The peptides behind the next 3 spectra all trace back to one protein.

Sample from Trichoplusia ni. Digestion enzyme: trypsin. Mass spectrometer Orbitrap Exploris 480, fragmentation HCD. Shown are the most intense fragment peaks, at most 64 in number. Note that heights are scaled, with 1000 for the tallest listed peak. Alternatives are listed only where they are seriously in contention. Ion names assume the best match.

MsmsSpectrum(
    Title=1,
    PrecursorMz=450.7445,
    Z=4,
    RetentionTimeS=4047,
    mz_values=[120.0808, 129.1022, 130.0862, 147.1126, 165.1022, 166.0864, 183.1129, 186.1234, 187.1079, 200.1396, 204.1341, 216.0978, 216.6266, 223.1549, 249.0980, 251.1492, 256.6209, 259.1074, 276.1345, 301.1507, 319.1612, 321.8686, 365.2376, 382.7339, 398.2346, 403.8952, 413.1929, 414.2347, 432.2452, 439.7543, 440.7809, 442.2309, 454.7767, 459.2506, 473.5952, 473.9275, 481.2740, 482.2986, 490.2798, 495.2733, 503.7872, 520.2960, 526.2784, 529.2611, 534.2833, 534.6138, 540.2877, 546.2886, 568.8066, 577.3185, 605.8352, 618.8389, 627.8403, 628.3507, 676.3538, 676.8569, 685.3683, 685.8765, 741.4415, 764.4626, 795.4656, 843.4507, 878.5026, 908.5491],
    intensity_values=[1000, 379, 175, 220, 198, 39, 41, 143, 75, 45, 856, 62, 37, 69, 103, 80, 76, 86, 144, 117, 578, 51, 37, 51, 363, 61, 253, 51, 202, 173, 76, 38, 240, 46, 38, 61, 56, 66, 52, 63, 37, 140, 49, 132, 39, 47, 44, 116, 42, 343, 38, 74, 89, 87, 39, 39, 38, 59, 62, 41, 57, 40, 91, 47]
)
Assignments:
mz,ion
147.1126,y1 +K
204.1341,y2 +G
319.1612,y3 +D
432.2452,y4 +I
216.6266,y4++
546.2886,y5 +N
276.1345,b2 +FQ
413.1929,b3 +H
526.2784,b4 +I
795.4656,b6 +LR
398.2346,b6++
908.5491,b7 +I
454.7767,b7++
520.2960,b8++ +M
577.3185,b9++ +N
627.8403,b10++ +T
129.1022,y1-H2O
130.0862,y1-NH3
186.1234,y2-H2O
187.1079,y2-NH3
301.1507,y3-H2O
414.2347,y4-H2O
529.2611,y5-NH3
685.8765,y12-NH3++
259.1074,b2-NH3
568.8066,b9-NH3++
618.8389,b10-H2O++
676.3538,b11-NH3++
216.0978,int. NT
223.1549,int. HI-CO
251.1492,int. HI
120.0808,immonium F
676.8569,b11-NH3++ M+1
Suggested sequence: FQHILRIMNTNIDGK (prob. 99%)

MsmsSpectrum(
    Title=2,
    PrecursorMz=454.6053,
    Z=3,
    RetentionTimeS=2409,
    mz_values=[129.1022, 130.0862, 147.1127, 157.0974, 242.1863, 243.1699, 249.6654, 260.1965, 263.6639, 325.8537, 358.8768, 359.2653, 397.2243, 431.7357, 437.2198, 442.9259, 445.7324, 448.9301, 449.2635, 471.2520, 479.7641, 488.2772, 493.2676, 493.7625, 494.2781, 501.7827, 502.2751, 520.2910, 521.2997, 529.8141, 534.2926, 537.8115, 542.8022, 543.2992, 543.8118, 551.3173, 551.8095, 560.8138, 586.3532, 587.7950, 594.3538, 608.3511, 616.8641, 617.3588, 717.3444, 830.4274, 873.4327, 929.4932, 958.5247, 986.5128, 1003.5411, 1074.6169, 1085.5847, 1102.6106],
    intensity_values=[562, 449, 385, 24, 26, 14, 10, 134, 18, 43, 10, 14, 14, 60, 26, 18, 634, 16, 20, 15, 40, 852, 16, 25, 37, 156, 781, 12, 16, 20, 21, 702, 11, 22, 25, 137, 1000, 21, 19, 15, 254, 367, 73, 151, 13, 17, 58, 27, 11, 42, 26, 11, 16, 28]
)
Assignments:
mz,ion
147.1127,y1 +K
260.1965,y2 +L
359.2653,y3 +V
157.0974,b2 +GV
263.6639,b5++ +GRR
445.7324,b8++ +YSN
1003.5411,b9 +I
502.2751,b9++
1102.6106,b10 +V
551.8095,b10++
608.3511,b11++ +L
130.0862,y1-NH3
242.1863,y2-H2O
243.1699,y2-NH3
594.3538,y10-H2O++
873.4327,b8-NH3
437.2198,b8-NH3++
986.5128,b9-NH3
493.2676,b9-H2O++
493.7625,b9-NH3++
1085.5847,b10-NH3
542.8022,b10-H2O++
543.2992,b10-NH3++
129.1022,a2
1074.6169,a10
448.9301,precursor-NH3+++
449.2635,precursor-NH3+++ M+1
Suggested sequence: GVGRRYSNIVLK (prob. 99%)

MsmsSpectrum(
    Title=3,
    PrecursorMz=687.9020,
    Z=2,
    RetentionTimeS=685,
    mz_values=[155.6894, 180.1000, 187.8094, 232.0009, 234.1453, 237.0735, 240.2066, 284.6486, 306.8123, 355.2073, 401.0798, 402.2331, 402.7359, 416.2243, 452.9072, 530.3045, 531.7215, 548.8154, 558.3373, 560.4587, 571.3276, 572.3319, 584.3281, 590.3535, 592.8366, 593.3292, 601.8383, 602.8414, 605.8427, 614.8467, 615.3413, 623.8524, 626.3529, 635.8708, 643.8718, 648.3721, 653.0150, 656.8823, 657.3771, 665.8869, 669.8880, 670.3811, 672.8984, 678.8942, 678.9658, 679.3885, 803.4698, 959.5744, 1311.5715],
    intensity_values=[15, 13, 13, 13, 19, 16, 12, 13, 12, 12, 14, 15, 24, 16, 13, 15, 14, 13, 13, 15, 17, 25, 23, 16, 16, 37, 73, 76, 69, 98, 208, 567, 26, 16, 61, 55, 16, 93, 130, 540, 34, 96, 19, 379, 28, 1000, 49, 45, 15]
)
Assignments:
mz,ion
234.1453,y2 +SK
590.3535,y6
803.4698,y8 +GR
402.2331,y8++
959.5744,y9 +R
558.3373,y10++ +R
416.2243,b4
572.3319,b5 +R
571.3276,b11++
614.8467,b12++ +S
605.8427,b12-H2O++
678.8942,precursor-H2O++
679.3885,precursor-NH3++
Suggested sequence: TTGRRGRTVGVSK (prob. 99%)

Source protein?
Small ribosomal subunit protein uS13 (LOC113493481, A0A2H4WW82).

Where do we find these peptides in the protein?
FQHILRIMNTNIDGK (9-23), GVGRRYSNIVLK (35-46), TTGRRGRTVGVSK (138-150).

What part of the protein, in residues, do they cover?
26% (40 of 152 residues).